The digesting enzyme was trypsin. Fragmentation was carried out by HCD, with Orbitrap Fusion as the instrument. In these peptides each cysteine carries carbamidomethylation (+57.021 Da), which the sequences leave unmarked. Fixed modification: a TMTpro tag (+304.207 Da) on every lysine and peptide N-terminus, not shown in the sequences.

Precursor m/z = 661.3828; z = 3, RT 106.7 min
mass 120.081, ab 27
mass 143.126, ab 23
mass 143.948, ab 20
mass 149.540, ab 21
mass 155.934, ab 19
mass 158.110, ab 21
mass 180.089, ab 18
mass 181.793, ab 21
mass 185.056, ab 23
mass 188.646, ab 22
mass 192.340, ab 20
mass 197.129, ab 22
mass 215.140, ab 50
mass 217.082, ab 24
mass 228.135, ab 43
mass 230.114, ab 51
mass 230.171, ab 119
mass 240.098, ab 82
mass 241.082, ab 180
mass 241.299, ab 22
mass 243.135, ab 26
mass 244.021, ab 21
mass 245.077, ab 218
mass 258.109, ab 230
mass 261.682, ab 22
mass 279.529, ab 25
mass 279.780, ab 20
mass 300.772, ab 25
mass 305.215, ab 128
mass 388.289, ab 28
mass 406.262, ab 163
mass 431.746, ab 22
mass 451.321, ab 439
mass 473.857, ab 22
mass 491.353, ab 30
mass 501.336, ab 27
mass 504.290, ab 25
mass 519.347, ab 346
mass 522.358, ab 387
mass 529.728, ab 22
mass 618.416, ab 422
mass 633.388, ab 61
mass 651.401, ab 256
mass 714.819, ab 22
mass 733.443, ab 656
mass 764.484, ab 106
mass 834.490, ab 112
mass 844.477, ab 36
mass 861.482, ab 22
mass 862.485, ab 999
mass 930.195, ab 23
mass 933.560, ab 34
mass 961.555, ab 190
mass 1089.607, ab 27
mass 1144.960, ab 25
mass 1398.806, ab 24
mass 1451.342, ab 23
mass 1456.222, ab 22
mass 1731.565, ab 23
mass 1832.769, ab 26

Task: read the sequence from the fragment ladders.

The precursor appears at m/z 661.3828 with charge 3+; its neutral mass is 1981.127 Da.

Beginning at water plus a proton (19.018), read the y ions from the C-terminus:
y1 451.321: +432.303 = K(+304.21)
y2 522.358: +71.037 = A
y3 651.401: +129.043 = E
y4 764.484: +113.083 = L/I
Last y -> MH+ (whole peptide): 1217.65 = an unresolved gap

Beginning at a proton (1.007), read the b ions from the N-terminus:
b1 406.262: +405.255 = T with the terminal +304.21
b2 519.347: +113.085 = L/I
b3 618.416: +99.069 = V
b4 733.443: +115.027 = D
b5 862.485: +129.042 = E
b6 961.555: +99.070 = V
b7 1089.607: +128.052 = Q

The complement of y 764.484 lies 129.05 from b 1089.607: E

The peptide matched here is TLVDEVQELEAK; its mass is calculated as 1981.123 Da. The steps do not tell L from I, so the letters chosen there are not shown by the ladders.

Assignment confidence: high, 99%
Assigned peaks: {"y_1": 451.321, "y_2": 522.358, "y_2²⁺": 261.682, "y_3": 651.401, "y_4": 764.484, "b_1": 406.262, "b_2": 519.347, "b_3": 618.416, "b_4": 733.443, "b_5": 862.485, "b_6": 961.555, "b_7": 1089.607, "y_3-H2O": 633.388, "b_2-H2O": 501.336, "b_5-H2O": 844.477, "a_2": 491.353, "a_5": 834.490, "a_6": 933.560, "EL-CO internal": 215.140, "DE-CO internal": 217.082, "VQ internal": 228.135, "QE-CO internal": 230.114, "QE-H2O internal": 240.098, "EL internal": 243.135, "DE internal": 245.077, "QE internal": 258.109, "tag ion": 305.215}